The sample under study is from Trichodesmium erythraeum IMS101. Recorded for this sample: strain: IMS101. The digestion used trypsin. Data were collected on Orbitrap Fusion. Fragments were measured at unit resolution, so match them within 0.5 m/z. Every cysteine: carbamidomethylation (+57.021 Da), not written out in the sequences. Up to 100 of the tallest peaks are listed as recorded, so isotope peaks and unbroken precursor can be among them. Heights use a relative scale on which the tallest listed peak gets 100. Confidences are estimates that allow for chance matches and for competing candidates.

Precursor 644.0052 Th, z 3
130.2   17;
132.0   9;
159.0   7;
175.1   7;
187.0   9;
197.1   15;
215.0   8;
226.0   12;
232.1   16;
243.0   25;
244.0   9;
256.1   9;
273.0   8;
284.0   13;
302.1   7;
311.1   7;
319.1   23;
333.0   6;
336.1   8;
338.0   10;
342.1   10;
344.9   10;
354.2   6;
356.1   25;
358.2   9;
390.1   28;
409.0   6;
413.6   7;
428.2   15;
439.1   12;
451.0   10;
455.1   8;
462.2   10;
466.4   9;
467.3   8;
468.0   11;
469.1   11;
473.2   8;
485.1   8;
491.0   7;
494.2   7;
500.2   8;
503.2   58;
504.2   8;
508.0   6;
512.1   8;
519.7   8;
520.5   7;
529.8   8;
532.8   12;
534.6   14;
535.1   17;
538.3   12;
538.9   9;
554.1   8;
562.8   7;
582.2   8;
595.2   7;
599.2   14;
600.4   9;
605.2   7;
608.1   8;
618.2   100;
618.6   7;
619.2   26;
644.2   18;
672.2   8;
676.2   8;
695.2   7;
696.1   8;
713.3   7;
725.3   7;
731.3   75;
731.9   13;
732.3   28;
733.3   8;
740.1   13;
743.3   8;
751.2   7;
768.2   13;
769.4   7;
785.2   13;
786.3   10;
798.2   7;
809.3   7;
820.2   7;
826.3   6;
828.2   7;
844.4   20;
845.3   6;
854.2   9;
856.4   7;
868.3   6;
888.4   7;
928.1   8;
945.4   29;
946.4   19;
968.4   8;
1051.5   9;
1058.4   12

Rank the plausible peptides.
NQIENWSLTILDIASGR
Probability correct: 99%
Competing matches: none close

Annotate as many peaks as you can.
y1 175.1, y2 232.1, y3 319.1, y4 390.1, y5 503.2, y6 618.2, y7 731.3, y9 945.4, y9²⁺ 473.2, y10 1058.4, y10²⁺ 529.8, b2 243.0, b3 356.1, b4 485.1, b5 599.2, b6 785.2, y3-NH3 302.1, y7-H2O 713.3, y8-H2O 826.3, b2-NH3 226.0, b5-NH3 582.2, b6-NH3 768.2, b9-H2O²⁺ 534.6, a2 or y2-NH3 215.0, y8 or y15²⁺ 844.4, imm. W 159.0, y5 isotope 504.2, b6-NH3 isotope 769.4, y9 isotope 946.4